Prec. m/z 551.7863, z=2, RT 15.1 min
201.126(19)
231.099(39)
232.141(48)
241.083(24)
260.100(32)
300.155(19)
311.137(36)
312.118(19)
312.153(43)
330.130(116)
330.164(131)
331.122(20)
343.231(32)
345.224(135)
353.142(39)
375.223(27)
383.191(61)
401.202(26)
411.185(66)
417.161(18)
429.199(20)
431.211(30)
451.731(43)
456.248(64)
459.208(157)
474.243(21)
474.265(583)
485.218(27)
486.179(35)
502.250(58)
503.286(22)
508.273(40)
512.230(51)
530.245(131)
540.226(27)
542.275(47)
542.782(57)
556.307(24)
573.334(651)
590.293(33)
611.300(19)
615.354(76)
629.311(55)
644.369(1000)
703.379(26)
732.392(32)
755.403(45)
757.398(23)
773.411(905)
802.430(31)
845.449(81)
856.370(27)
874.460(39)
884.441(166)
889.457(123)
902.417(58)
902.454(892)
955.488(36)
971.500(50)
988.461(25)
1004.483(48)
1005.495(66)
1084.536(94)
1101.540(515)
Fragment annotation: 201.126 -> b2, 232.141 -> y2, 300.155 -> int. EAV, 312.118 -> int. EEA-H2O, 312.153 -> b3-H2O, 330.130 -> int. EEA, 330.164 -> b3, 345.224 -> y3, 429.199 -> int. EEAV, 431.211 -> a4, 451.731 -> y8²⁺, 459.208 -> b4, 474.265 -> y4, 502.250 -> a5, 508.273 -> y9²⁺, 512.230 -> b5-H2O, 530.245 -> b5, 542.782 -> precursor-H2O²⁺, 556.307 -> y5-NH3, 573.334 -> y5, 611.300 -> b6-H2O, 629.311 -> b6, 644.369 -> y6, 755.403 -> y7-H2O, 773.411 -> y7, 884.441 -> y8-H2O, 902.454 -> y8
Assignment: SLEEAVELGR
Confidence in the match: fairly confident
Formula: C46H79N13O18
Monoisotopic mass: 1101.5666 Da
Precursor error: -7.8 ppm
Intensity explained: 73%

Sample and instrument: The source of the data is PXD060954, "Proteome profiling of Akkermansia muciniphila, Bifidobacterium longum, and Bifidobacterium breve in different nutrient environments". Sampled organism(s): Akkermansia muciniphila ATCC BAA-835. Recorded for this sample: strain: ATCC BAA-835; treatment: monoculture; medium: BHI base medium; material: cell pellet; time: 24 h. The peptides come from proteins digested with trypsin. The measurements were made on timsTOF Pro.